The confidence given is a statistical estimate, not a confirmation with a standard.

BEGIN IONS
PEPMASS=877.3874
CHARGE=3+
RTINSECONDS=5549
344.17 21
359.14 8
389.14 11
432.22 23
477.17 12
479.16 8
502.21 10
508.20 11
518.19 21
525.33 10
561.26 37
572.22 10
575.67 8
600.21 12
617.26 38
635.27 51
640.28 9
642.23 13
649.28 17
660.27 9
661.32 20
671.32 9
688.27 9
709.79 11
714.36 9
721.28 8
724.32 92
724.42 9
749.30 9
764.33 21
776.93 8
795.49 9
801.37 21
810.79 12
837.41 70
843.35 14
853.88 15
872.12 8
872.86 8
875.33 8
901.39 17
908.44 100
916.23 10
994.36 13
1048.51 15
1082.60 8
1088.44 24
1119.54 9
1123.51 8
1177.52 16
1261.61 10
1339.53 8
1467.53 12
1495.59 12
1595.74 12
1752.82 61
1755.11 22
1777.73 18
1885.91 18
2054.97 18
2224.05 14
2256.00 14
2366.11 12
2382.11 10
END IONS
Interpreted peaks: 432.22 = y4+, 561.26 = y5+ +E, 724.32 = y6+ +Y, 837.41 = y7+ +L, 908.44 = y8+ +A, 1752.82 = y16+, 635.27 = b6+, 749.30 = b7+ +N, 1177.52 = b11+, 1048.51 = y9-NH3+, 1119.54 = y10-NH3+, 518.19 = b5-H2O+, 617.26 = b6-H2O+, 1088.44 = b10-H2O+
ID: SEDFGVNEDLADSDAR(cit)ALYEAGER, low, 40%
Measured neutral mass: 2629.140 Da

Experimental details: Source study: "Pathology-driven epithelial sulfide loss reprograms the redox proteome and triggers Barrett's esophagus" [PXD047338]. Species of origin: Homo sapiens. The sample: material: esophageal biopsy. Digestion: trypsin. The data come from timsTOF Pro 2.